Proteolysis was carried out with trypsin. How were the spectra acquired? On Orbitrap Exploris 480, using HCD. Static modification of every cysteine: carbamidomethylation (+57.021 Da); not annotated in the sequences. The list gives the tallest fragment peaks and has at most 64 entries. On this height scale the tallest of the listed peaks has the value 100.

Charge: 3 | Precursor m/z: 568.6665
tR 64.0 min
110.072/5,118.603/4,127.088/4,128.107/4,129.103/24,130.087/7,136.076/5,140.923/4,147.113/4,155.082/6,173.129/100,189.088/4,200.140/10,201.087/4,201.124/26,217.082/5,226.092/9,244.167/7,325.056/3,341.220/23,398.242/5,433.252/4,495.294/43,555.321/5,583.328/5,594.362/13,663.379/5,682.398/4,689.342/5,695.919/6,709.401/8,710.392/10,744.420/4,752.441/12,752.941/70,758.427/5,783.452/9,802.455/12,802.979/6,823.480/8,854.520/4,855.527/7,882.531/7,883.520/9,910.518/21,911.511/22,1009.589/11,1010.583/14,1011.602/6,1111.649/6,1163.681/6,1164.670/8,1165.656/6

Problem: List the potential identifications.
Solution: {"TVNVRVNVLDVPGPPK": "very strong"}

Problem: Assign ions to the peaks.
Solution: 127.088 -> int PG-CO, 129.103 -> y1-H2O, 130.087 -> y1-NH3, 147.113 -> y1, 155.082 -> int PG, 173.129 -> a2, 201.124 -> b2, 244.167 -> y2, 341.220 -> y3, 398.242 -> y4, 433.252 -> b8-NH3^2, 495.294 -> y5, 594.362 -> y6, 682.398 -> b13^2, 709.401 -> y7, 752.441 -> y14^2, 783.452 -> b7, 854.520 -> a8, 882.531 -> b8

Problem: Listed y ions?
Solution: y1, y2, y3, y4, y5, y6, y7 and y14.